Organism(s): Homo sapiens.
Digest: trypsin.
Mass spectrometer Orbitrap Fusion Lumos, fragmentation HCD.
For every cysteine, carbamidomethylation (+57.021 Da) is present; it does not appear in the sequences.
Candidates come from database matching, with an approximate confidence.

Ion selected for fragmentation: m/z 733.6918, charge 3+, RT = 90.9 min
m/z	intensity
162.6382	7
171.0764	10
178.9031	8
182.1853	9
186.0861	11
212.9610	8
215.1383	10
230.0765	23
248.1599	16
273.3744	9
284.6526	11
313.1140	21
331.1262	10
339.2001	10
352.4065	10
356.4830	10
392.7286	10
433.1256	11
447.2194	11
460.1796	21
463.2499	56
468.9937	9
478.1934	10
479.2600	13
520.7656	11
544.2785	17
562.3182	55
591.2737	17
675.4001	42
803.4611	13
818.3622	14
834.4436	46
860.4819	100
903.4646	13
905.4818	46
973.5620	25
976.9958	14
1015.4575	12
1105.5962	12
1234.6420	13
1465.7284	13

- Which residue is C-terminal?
  Lysine, symbol K.

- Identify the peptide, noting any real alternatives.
  #1 NDTFLGSTECTLGQIVSQTK (0.99)

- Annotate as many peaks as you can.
  186.0861 is internal-GQ | 215.1383 is internal-TL | 230.0765 is b2 | 248.1599 is y2 | 313.1140 is b3-H2O | 331.1262 is b3 | 460.1796 is b4-H2O | 463.2499 is y4 | 478.1934 is b4 | 562.3182 is y5 | 591.2737 is b5 | 675.4001 is y6 | 803.4611 is y7 | 818.3622 is b8-H2O | 860.4819 is y8 | 973.5620 is y9 | 1234.6420 is y11